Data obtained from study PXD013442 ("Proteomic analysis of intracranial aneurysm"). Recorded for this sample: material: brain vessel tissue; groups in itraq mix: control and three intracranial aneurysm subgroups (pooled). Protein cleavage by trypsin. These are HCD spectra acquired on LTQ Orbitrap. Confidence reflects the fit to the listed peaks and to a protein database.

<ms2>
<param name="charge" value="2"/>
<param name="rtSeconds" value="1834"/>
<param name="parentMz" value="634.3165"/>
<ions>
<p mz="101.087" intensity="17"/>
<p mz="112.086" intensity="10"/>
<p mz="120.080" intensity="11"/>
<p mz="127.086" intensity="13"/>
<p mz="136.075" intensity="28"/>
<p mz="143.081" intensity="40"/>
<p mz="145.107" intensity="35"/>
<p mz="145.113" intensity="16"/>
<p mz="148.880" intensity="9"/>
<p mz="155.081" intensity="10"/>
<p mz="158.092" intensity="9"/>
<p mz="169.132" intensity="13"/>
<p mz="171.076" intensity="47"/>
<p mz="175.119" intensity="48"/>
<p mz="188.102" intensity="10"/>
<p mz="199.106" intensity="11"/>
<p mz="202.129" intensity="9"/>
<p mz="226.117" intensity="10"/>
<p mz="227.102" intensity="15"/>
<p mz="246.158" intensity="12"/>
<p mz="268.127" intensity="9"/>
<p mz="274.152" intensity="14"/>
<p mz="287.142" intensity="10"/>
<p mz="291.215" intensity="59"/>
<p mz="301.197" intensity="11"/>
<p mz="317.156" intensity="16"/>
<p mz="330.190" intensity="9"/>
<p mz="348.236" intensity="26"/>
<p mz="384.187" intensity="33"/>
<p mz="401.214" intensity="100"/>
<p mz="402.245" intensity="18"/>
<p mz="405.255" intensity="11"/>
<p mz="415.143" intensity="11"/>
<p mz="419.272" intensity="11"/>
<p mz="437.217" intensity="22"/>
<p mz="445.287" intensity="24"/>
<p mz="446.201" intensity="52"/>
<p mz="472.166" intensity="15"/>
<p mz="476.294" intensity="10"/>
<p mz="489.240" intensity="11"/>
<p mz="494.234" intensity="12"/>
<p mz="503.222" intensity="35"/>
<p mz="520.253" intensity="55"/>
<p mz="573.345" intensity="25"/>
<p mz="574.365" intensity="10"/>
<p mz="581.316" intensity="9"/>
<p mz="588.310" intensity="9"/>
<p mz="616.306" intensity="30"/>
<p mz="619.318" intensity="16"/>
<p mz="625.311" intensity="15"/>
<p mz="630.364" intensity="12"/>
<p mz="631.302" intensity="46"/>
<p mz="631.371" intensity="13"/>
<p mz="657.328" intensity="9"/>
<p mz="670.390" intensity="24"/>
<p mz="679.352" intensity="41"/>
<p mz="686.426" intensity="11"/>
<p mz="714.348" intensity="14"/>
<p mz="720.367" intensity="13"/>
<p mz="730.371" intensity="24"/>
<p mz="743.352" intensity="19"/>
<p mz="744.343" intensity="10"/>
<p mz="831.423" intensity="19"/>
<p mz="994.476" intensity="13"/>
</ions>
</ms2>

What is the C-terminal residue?
Arginine, i.e. R.

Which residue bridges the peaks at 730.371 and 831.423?
The observed gap, 101.052, agrees with the residue mass of threonine (T), 101.048.

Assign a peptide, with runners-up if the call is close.
(itraq4)-EYTVTEPER
Match confidence: 99%
Close rivals: none in contention

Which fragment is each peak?
112.086 imm. R-NH3; 136.075 imm. Y; 145.107 cleaved tag; 158.092 y1-NH3; 175.119 y1; 246.158 a1; 274.152 b1; 384.187 y3-NH3; 401.214 y3; 437.217 b2; 520.253 b3-H2O; 619.318 b4-H2O; 625.311 prec-H2O²⁺; 631.302 y5; 720.367 b5-H2O; 730.371 y6; 831.423 y7; 994.476 y8

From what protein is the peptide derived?
Nidogen-1 (NID1, P14543), residues 588 to 596.